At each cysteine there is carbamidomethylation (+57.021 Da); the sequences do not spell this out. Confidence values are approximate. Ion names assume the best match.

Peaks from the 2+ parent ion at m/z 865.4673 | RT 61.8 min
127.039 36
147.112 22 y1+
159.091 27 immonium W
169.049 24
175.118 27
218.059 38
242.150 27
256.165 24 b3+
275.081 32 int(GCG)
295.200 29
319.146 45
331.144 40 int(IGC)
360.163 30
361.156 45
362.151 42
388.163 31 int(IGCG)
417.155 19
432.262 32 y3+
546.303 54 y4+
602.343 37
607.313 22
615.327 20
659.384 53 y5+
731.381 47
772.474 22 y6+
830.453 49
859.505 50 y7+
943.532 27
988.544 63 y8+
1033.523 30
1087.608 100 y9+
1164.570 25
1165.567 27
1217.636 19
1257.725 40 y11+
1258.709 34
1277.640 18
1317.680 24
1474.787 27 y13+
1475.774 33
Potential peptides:
1. AAIGCGIVESILNWVK - 0.99
Molecular formula: C78H128N20O22S; Calculated monoisotopic mass: 1728.9233 Da; Precursor error: -1.9 ppm; Explained intensity: 44%; Bond coverage: 10 of 15; Protein match: DNA topoisomerase 2-alpha (TOP2A, P11388); Location: 401-416
Probably mixed in: LQVEHPVTEMITGTDLVEWQLR [z=3] - y1+ 175.12, b2+ 242.15, y4+ 602.34, y5+ 731.38, y6+ 830.45, y7+ 943.53, b9+ 1033.52, b10+ 1164.57, y11+ 1317.68

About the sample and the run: The sample originates from Homo sapiens. Recorded for this sample: strain: Flp-In 293 T-REx; material: cells; genotype: BirA*-GR3KR SUMOylation-deficient glucocorticoid receptor (K277,293,703R), tetracycline-inducible; treatment: vehicle (ethanol); time: 6 h; extract: Strep-Tactin biotin pull-down. Digestion: trypsin. Instrument: LTQ Orbitrap Elite (fragmentation by HCD).